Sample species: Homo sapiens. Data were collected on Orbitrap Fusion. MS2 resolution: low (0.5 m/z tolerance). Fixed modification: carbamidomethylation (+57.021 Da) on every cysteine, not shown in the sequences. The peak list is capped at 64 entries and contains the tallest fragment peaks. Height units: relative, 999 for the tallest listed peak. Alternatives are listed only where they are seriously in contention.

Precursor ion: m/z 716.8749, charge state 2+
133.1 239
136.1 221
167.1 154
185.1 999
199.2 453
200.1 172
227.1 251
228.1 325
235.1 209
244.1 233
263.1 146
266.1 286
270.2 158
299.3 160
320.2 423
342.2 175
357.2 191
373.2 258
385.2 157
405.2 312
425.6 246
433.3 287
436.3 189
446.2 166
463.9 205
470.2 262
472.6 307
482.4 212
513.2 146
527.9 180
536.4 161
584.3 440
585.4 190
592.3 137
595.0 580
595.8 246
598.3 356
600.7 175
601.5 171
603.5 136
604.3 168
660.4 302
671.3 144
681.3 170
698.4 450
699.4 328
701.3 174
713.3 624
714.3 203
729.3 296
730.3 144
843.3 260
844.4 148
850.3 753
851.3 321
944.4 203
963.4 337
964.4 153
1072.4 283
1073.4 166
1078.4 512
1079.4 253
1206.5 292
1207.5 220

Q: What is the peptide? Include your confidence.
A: LLQDLHEAQAER(+10), confident

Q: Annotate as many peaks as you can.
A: 185.1 [y1], 385.2 [y3], 513.2 [y4], 584.3 [y5], 713.3 [y6], 357.2 [y6++], 850.3 [y7], 963.4 [y8], 482.4 [y8++], 1078.4 [y9], 1206.5 [y10], 660.4 [y11++], 227.1 [b2], 470.2 [b4], 167.1 [y1-H2O], 199.2 [a2], 585.4 [y5 isotope], 714.3 [y6 isotope], 851.3 [y7 isotope], 964.4 [y8 isotope], 1079.4 [y9 isotope], 1207.5 [y10 isotope]

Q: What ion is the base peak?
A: m/z 185.1 = y1; the last residue (R), charge 1+.

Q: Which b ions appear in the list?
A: b2 and b4.

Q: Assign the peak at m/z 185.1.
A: Assignment for m/z 185.1: y1, i.e. the last residue (R), charge 1+.

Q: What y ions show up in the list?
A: y1, y3, y4, y5, y6, y7, y8, y9, y10 and y11.